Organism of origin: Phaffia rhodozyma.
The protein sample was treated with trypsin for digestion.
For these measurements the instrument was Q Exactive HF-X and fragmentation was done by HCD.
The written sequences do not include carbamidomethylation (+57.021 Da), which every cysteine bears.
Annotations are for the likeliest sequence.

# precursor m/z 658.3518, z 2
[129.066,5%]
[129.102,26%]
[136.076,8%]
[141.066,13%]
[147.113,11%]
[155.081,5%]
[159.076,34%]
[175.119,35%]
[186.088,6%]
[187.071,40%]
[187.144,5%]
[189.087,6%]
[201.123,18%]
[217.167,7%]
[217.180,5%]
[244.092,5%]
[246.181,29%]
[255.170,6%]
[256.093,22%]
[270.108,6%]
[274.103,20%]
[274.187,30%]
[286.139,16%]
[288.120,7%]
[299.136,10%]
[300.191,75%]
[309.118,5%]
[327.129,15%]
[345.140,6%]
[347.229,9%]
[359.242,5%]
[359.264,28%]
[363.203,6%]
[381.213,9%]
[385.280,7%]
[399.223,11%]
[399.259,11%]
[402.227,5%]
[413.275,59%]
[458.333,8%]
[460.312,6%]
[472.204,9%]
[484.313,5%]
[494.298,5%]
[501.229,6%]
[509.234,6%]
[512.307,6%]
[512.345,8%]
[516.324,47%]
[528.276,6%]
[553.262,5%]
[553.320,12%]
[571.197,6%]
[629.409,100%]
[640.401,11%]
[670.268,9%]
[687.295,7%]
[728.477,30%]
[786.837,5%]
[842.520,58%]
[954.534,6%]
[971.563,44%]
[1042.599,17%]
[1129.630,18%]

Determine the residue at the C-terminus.
The residue is arginine (R).

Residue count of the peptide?
11 residues long.

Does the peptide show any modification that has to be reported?
Yes, this peptide has a diglycine remnant of ubiquitin on K9.

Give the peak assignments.
- a_2, 159.08
- y_1, 175.12
- b_2, 187.07
- EN internal, 244.09
- b_3-H2O, 256.09
- ESA-H2O internal, 270.11
- b_3, 274.10
- y_2, 274.19
- ESA internal, 288.12
- b_4-H2O, 327.13
- b_4, 345.14
- y_3, 516.32
- b_6-NH3, 571.20
- y_4, 629.41
- b_7-NH3, 670.27
- b_7, 687.30
- y_5, 728.48
- y_6, 842.52
- y_7-NH3, 954.53
- y_7, 971.56
- y_8, 1042.60
- y_9, 1129.63

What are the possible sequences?
GESAENVLK[+114.0429]VR 99%

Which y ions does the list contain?
y1, y2, y3, y4, y5, y6, y7, y8 and y9.

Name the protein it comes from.
Uncharacterized conserved protein (A0A0F7SH70), residues 758 to 768.